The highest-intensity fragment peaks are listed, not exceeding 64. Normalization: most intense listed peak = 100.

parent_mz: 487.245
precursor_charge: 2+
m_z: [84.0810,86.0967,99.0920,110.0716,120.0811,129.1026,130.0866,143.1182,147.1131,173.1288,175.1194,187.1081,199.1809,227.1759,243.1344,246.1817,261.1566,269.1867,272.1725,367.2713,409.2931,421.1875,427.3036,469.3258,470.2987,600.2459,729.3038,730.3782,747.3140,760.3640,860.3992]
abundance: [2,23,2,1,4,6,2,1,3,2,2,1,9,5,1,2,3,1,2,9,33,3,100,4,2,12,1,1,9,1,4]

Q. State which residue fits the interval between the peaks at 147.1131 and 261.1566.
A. Peak-to-peak difference 114.0435; matches asparagine (N), residue mass 114.0429.

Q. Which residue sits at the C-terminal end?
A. K, that is, lysine.

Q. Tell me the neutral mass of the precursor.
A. Multiplying (m/z − 1.00728) by 2 gives a neutral mass of 972.475 Da.

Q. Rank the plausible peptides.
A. LLN(deam)KY(ph)NK 95%

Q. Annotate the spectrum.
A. 84.08 = imm. K-NH3; 86.10 = imm. L/I; 129.10 = y1-H2O; 130.09 = y1-NH3; 147.11 = y1; 199.18 = a2; 227.18 = b2; 261.16 = y2; 470.30 = b4; 600.25 = int(LN(deam)KY(ph)); 747.31 = y5; 860.40 = y6

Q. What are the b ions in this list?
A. b2 and b4.

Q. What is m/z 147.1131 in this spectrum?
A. The annotation at m/z 147.1131 is y1, which stands for the last residue (K), charge 1+.